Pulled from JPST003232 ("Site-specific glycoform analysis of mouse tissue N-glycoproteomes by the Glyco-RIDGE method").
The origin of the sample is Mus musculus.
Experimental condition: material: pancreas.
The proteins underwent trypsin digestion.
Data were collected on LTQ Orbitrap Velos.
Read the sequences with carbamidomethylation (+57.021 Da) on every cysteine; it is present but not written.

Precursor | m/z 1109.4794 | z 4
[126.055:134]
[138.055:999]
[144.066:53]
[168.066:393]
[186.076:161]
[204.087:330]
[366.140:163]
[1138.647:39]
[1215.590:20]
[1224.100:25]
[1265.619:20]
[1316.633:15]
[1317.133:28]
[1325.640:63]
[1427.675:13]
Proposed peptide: no peptide assigned